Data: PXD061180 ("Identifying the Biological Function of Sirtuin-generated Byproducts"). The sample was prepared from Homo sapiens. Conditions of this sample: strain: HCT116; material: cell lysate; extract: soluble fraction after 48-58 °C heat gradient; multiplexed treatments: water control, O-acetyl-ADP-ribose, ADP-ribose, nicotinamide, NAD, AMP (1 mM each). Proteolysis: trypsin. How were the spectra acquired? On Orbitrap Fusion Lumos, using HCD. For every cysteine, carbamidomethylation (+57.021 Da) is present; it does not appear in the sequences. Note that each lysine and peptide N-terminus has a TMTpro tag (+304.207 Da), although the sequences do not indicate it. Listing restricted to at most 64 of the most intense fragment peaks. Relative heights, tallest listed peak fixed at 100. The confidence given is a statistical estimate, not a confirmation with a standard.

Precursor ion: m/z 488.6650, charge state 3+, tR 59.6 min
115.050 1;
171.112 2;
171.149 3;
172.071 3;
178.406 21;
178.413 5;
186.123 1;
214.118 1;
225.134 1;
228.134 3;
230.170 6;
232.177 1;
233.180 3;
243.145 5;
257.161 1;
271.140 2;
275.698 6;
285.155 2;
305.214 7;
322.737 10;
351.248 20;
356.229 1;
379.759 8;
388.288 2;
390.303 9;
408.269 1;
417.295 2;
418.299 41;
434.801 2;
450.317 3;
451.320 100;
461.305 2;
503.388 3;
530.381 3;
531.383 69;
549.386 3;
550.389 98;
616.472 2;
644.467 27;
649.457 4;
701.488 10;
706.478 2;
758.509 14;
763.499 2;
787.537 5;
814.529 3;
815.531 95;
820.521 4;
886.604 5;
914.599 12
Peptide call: IILGGGVVK, 99%
Share of listed intensity explained: 83% | Cleavages seen: 8 of 8 | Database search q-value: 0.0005 | Protein: Deoxyhypusine synthase (DHPS, P49366) | Residues: 279-287 | Species: Homo sapiens | Neutral mass: 1462.973 Da
Peaks accounted for:
GG internal	115.050
LG internal	171.112
GGG internal	172.071
GGV internal	214.118
LGG internal	228.134
GGGV internal	271.140
y2(2+)	275.698
LGGG internal	285.155
cleaved tag	305.214
a1	390.303
b1	418.299
y1	451.320
a2	503.388
b2	531.383
y2	550.389
a3	616.472
b3	644.467
y3	649.457
b4	701.488
y4	706.478
b5	758.509
y5	763.499
a6	787.537
b6	815.531
y6	820.521
a7	886.604
b7	914.599